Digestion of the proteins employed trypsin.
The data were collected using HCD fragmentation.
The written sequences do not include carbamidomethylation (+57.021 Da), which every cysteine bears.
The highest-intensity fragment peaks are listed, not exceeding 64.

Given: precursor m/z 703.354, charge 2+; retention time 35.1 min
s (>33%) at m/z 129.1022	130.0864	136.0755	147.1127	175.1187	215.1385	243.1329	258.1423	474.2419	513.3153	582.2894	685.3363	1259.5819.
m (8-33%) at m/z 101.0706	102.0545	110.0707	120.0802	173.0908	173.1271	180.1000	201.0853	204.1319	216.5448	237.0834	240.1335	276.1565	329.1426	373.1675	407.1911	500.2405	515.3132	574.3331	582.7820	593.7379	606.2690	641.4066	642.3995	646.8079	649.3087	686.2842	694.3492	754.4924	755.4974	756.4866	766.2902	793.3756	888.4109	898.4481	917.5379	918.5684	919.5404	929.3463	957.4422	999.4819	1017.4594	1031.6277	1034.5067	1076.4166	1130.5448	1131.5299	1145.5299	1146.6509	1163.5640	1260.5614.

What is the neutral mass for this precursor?
Neutral mass = 2 × (m/z − 1.00728) = 1404.693 Da.

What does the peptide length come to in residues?
Peptide length = 11 residues.

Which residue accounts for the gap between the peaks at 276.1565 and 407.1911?
Spacing 131.0346 -> methionine (M), residue mass 131.0405.

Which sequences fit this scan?
1. LEEQLRETMEK	99%

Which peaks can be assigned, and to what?
| m/z | ion |
|---|---|
| 101.0706 | Imm-Q |
| 102.0545 | Imm-E |
| 129.1022 | y1-H2O |
| 130.0864 | y1-NH3 |
| 147.1127 | y1 |
| 215.1385 | a2 |
| 243.1329 | b2 |
| 258.1423 | y2-H2O |
| 276.1565 | y2 |
| 407.1911 | y3 |
| 500.2405 | b4 |
| 582.2894 | y9²⁺ |
| 646.8079 | y10²⁺ |
| 694.3492 | p-H2O²⁺ |
| 793.3756 | y6 |
| 898.4481 | b7 |
| 1034.5067 | y8 |
| 1130.5448 | b9 |
| 1163.5640 | y9 |
| 1259.5819 | b10 |
Apparently also in the isolation window: KEDLYLKPIQR (2+, m/z 701.91): y1 175.1187, b3 373.1675, y4 513.3153, y5 641.4066, y6 754.4924